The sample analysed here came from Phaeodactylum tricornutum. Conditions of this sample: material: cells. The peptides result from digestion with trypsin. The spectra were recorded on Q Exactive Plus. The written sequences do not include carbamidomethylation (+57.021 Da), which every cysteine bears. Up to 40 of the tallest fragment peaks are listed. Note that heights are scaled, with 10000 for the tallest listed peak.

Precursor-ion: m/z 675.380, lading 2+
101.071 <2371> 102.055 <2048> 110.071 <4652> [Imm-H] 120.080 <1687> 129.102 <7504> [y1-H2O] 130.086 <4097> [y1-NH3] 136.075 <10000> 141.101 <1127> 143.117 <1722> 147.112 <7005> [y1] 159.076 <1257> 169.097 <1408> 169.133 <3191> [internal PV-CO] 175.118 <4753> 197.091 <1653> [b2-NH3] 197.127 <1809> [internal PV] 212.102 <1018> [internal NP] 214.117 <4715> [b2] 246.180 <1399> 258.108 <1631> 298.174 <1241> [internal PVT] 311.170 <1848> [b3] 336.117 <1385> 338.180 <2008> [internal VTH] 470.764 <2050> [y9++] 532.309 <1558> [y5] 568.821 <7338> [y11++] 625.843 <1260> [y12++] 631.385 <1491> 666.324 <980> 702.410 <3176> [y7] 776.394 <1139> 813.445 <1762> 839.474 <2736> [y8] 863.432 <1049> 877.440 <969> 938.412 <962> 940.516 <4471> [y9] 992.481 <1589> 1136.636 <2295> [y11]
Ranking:
1. VNPVTHAVGNTIK, 0.99
PTMs: none
Intensity explained: 62%
Cleavages seen: 8 of 12
Protein: Plastidic triose-phosphate. phosphate translocator (A0A171NWP1)
Order not shown by the fragments: A7-V8, G9-I12